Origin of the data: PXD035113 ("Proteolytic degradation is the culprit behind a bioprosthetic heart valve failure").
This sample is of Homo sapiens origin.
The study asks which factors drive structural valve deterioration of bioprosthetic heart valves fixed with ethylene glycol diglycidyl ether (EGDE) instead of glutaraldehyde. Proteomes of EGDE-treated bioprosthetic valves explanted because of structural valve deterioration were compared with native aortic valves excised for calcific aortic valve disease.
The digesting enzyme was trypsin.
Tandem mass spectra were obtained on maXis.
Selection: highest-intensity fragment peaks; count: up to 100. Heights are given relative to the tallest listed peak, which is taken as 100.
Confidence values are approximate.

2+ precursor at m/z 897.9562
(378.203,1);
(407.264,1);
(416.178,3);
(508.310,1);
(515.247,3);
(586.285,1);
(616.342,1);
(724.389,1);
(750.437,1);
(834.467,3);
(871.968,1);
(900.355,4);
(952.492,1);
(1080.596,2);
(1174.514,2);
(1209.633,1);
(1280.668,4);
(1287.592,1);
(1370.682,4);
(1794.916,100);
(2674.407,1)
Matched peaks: 407.264 is y3, 416.178 is b4, 508.310 is y4, 515.247 is b5, 586.285 is b6, 750.437 is y6, 952.492 is y8, 1080.596 is y9, 1174.514 is b11, 1209.633 is y10, 1280.668 is y11, 1287.592 is b12, 1794.916 is p
Best hit: [+57.0215]-TGEAVAEKDSEITFIK
Certainty: tentative, 60%
Alternatives: TGE[+57.0215]AVAEKDSEITFIK [doubtful, 10%]
Too few site-determining ions to place the modification firmly.
Neutral mass: 1793.898 Da